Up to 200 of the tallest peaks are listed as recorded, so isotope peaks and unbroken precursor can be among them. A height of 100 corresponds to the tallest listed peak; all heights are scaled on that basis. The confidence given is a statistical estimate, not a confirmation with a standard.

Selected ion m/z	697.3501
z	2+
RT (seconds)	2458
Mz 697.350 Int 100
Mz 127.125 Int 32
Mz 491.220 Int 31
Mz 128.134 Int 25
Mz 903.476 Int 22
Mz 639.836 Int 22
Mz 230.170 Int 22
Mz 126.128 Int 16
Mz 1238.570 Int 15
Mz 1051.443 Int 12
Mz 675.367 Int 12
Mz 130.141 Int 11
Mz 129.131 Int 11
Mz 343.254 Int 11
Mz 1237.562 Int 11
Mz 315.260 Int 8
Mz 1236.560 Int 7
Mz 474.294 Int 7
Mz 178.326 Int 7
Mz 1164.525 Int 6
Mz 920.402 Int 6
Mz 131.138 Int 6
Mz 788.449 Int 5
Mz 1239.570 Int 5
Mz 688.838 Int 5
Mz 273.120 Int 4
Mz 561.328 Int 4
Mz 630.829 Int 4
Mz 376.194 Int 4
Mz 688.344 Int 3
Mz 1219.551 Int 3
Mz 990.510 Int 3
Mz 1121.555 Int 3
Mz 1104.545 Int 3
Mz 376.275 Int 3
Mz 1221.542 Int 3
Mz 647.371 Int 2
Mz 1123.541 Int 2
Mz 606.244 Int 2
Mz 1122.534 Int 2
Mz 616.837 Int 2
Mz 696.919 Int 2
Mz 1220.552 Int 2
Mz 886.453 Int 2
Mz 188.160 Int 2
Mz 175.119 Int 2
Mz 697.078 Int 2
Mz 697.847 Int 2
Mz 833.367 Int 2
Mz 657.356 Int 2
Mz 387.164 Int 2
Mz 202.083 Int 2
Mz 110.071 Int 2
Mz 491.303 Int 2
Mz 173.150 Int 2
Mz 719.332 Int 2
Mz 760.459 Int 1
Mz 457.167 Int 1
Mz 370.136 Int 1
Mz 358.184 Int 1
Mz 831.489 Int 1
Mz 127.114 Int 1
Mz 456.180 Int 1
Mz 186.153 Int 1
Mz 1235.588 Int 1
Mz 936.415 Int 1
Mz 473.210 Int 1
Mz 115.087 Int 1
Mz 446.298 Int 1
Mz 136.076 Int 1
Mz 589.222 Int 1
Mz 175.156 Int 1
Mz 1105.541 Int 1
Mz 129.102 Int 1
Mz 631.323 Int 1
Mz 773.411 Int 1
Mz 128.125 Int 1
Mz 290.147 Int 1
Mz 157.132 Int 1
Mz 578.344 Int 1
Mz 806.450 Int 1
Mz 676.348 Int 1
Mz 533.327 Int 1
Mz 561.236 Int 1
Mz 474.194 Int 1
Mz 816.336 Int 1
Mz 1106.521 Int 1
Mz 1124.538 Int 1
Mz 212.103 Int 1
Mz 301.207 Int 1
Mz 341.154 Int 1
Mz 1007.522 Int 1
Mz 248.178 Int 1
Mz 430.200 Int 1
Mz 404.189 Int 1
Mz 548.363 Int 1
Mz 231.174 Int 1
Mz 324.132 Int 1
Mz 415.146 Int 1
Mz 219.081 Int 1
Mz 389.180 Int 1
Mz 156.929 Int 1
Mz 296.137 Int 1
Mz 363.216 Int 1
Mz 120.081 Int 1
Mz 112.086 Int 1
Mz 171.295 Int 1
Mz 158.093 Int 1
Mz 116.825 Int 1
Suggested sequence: [TMT6plex]-LMSNLDSNRD (prob. 0.99)
Mods: a TMT 6/10/11-plex tag on the N-terminus
Elemental formula: C53[13C]4H97N16[15N]O21S
Share of listed intensity explained: 73%
Cleavages seen: 9 of 9
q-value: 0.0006
Protein: Protein S100-A4 (S100A4, P26447)
Residues: 58-67
Neutral mass: 1392.686 Da
Cleavage: one end was not made by the enzyme
Residues the ladder does not order: none
What each peak is:
ion	m/z
R-NH3 immonium	112.086
reporter	126.128
reporter	127.125
reporter	128.125
reporter	128.134
reporter	129.131
reporter	130.141
reporter	131.138
int(SN)	202.083
int(MS)	219.081
whole tag	230.170
whole tag isotope	231.174
y2-NH3	273.120
y2	290.147
a1	315.260
b1	343.254
int(SNR)	358.184
y3-NH3	387.164
y3	404.189
a2	446.298
y4-H2O	473.210
y4-NH3	474.194
b2	474.294
y4	491.220
a3	533.327
b3	561.328
y5-NH3	589.222
y5	606.244
b9++	630.829
a4	647.371
b4-H2O	657.356
b4	675.367
precursor-H2O++	688.344
precursor-NH3++	688.838
precursor++	697.350
precursor++ isotope	697.847
y6	719.332
a5	760.459
b5	788.449
y7-NH3	816.336
y7	833.367
b6-NH3	886.453
b6	903.476
y8	920.402
b7	990.510
y9	1051.443
b8	1104.545
b8 isotope	1105.541

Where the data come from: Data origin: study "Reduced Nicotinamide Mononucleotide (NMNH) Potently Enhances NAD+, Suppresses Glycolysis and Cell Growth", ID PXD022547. This one is from Homo sapiens. Sample conditions: material: cultured cells. The proteins had been digested by trypsin. Which instrument and fragmentation? Orbitrap Fusion Lumos and HCD.